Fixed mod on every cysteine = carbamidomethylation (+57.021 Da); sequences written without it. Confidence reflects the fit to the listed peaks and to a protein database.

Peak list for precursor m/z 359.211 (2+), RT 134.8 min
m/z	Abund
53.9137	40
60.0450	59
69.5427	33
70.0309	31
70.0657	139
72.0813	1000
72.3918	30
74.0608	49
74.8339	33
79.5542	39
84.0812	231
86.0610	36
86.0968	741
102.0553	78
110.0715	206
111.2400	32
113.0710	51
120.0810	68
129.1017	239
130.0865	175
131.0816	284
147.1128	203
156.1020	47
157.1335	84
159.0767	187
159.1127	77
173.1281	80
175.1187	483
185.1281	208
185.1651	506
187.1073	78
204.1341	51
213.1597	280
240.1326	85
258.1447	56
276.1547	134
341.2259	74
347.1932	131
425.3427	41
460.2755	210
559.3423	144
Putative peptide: ASVLAEK
Estimated confidence: 0.98
Other contenders: nothing close
Molecular formula: C31H56N8O11
Bond coverage: 5 of 6
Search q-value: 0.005
Source protein: Hemoglobin alpha, subunit D (HBAD, B5FXM1)
Taxon: Taeniopygia guttata
Observed mass: 716.407 Da
Peptide ends: one end was not made by the enzyme
Order not shown by the fragments: A1-S2
Annotated peaks: imm(S) = 60.0450 | imm(V) = 72.0813 | imm(K-NH3) = 84.0812 | imm(L/I) = 86.0968 | imm(E) = 102.0553 | y1-H2O+ = 129.1017 | y1-NH3+ = 130.0865 | a2+ = 131.0816 | y1+ = 147.1128 | int. LA-CO = 157.1335 | b2+ = 159.0767 | int. SV-CO = 159.1127 | int. LA = 185.1281 | int. VL-CO = 185.1651 | int. SV = 187.1073 | int. VL = 213.1597 | b3-H2O+ = 240.1326 | b3+ = 258.1447 | y2+ = 276.1547 | y3+ = 347.1932 | y4+ = 460.2755 | y5+ = 559.3423

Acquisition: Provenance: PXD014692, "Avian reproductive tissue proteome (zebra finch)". The origin of the sample is Taeniopygia guttata. Conditions of this sample: run type: fraction series; extract: RIPA buffer protein extract, SDS-PAGE in-gel tryptic digest. Digestion enzyme: trypsin. Instrument used: Q Exactive. Fragmentation used: HCD.